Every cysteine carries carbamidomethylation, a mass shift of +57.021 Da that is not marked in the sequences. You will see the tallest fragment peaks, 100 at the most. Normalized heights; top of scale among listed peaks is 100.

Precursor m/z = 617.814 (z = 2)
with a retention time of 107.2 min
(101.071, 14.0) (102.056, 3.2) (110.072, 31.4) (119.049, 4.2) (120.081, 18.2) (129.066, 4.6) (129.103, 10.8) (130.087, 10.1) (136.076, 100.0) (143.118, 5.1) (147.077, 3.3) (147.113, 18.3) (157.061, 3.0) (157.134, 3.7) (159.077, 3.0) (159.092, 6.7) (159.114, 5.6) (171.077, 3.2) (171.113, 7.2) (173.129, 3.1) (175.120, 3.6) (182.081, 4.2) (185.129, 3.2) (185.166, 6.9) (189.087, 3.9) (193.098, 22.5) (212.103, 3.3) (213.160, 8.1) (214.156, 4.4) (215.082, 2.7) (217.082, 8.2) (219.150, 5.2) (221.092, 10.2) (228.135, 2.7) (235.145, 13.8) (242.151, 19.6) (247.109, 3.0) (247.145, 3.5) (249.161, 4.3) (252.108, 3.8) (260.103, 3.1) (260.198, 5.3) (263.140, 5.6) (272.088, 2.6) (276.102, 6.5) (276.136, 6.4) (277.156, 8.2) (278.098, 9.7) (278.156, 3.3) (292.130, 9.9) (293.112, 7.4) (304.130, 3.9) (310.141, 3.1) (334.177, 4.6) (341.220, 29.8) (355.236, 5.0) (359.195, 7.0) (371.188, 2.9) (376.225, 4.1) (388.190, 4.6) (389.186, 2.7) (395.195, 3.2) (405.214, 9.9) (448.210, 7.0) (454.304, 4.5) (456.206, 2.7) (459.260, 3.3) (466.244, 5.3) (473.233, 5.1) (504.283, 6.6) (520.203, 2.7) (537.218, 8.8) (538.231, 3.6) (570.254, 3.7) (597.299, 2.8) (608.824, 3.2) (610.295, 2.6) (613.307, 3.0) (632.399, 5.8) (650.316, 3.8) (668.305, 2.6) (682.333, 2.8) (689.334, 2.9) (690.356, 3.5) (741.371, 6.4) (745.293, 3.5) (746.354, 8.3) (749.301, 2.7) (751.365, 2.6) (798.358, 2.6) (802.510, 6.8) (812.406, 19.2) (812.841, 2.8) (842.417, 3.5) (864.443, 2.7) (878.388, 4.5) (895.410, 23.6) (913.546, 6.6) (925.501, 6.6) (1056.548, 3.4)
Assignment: ATGHVFQALQY [medium]
Fragment ions: 101.071 -> imm. Q, 110.072 -> imm. H, 120.081 -> imm. F, 136.076 -> imm. Y, 182.081 -> y1, 212.103 -> b3-H2O, 292.130 -> y2-H2O, 293.112 -> y2-NH3, 310.141 -> y2, 371.188 -> b7++, 405.214 -> y3-H2O, 466.244 -> b5, 613.307 -> b6, 741.371 -> b7, 812.406 -> b8, 925.501 -> b9

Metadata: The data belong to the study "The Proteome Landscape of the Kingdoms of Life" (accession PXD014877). Experimental condition: organism: Gallus gallus; fraction: high-pH fraction 7. Proteins were digested with trypsin. The fragmentation method was HCD, and the measurements were made on Q Exactive.